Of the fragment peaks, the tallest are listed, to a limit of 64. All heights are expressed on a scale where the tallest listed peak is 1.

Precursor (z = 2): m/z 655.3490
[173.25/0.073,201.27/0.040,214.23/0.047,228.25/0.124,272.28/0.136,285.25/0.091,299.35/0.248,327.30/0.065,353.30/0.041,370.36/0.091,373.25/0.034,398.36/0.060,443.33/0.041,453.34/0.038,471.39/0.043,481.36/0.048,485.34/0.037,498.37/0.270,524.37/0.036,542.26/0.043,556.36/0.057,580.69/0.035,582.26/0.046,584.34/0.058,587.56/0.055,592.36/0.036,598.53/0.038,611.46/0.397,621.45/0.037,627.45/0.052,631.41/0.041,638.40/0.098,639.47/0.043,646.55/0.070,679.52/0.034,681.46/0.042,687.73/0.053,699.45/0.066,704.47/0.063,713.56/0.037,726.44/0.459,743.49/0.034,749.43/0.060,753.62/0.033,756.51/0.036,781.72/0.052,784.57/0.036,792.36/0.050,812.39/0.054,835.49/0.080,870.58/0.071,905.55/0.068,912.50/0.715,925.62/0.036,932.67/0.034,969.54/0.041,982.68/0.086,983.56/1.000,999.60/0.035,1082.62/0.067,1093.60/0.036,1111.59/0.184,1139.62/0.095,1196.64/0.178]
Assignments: 272.28 y2 +PR, 498.37 y4 +PE, 611.46 y5 +L, 726.44 y6 +D, 912.50 y7 +W, 983.56 y8 +A, 1082.62 y9 +V, 1139.62 y10 +G, 1196.64 y11 +G, 228.25 b3 +LGG, 327.30 b4 +V, 398.36 b5 +A, 584.34 b6 +W, 699.45 b7 +D, 812.39 b8 +L, 481.36 y4-NH3, 681.46 b7-H2O, 299.35 a4, 370.36 a5, 556.36 a6, 646.55 parent-H2O++
Match: LGGVAWDLPEPR
Assignment confidence: 0.99
Modified residues: none
Elemental formula: C60H92N16O17
Calculated mass: 1308.6826 Da
Precursor error: +0.6 ppm
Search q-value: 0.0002
Measured neutral mass: 1308.683 Da
Order not shown by the fragments: P9-E10, P11-R12

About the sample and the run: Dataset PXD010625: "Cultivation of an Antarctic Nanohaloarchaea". Sample details: run type: fraction series; organism: Candidatus Nanohaloarchaeum antarcticus with Halorubrum lacusprofundi (enrichment co-culture); material: cells (whole cell protein extract); extract: SDS-PAGE gel slice, in-gel trypsin digest; fraction: gel slice 52-95 kDa. Proteins were subjected to digestion with trypsin. Spectra were acquired on Orbitrap Fusion Lumos. MS2 resolution: low (0.5 m/z tolerance).